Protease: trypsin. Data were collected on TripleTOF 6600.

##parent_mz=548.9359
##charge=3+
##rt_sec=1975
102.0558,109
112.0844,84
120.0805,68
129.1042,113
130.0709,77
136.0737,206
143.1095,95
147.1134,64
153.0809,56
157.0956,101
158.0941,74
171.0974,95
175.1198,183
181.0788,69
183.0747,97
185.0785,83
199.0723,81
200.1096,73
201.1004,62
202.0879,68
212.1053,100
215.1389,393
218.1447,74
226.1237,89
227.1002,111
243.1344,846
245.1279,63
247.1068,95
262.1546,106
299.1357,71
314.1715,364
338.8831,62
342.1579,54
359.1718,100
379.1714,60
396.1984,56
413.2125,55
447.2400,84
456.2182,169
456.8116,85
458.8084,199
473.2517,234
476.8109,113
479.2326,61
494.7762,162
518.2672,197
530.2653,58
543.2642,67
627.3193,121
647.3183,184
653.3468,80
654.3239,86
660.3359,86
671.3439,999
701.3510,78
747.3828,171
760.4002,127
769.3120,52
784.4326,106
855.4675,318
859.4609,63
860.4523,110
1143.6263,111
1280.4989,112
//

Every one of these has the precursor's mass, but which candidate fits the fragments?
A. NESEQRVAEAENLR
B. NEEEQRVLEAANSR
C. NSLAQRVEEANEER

NEEEQRVLEAANSR, candidate B.

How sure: secure
Peak labels: y5 = 518.2672, y6 = 647.3183, y1 = 175.1198, y7 = 760.4002, y10 = 1143.6263, immonium E = 102.0558, y2 = 262.1546, y3-NH3 = 359.1718, y12 2+ = 701.3510, y1-NH3 = 158.0941, p-NH3 3+ = 543.2642, y2-NH3 = 245.1279, y8 = 859.4609, b6-NH3 = 769.3120
Probable second peptide in the scan: IEALPTPNSR, charge 2, m/z 549.30; its peaks: b2 = 243.1344, b3 = 314.1715, y4 = 473.2517, y7 = 784.4326, y8 = 855.4675